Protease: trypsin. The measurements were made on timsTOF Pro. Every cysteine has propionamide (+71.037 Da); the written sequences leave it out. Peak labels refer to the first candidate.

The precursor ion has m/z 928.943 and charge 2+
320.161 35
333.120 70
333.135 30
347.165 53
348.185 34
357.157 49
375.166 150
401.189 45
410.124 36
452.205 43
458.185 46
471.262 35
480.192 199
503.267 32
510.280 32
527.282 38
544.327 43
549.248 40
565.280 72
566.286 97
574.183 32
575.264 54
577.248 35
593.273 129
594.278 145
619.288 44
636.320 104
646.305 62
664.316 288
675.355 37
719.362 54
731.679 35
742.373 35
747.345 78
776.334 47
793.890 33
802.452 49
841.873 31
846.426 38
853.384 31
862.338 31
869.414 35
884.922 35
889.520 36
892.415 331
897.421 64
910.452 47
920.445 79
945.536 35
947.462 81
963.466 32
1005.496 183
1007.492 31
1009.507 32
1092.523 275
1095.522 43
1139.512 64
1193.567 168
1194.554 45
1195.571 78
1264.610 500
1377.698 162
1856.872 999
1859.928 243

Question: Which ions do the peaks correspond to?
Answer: 1856.872: p, 1264.610: y10, 892.415: y6, 664.316: b6, 1092.523: y8, 480.192: b4, 1005.496: y7, 1193.567: y9, 1377.698: y11, 375.166: int SIC, 593.273: b5, 636.320: a6, 947.462: b9-H2O, 920.445: p-NH3^2, 747.345: b7-H2O, 565.280: a5, 333.120: b3, 1139.512: b10, 646.305: b6-H2O, 575.264: b5-H2O, 357.157: int SIC-H2O, 544.327: y4, 869.414: y14-H2O^2

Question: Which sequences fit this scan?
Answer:
1. TGCFIATSICCQQLR (prob. 0.99)

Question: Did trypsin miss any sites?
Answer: No missed sites.

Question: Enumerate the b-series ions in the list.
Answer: b3, b4, b5, b6 and b10.

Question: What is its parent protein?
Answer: Tyrosine-protein phosphatase non-receptor type 5 (PTPN5, P54829), residues 503 to 517.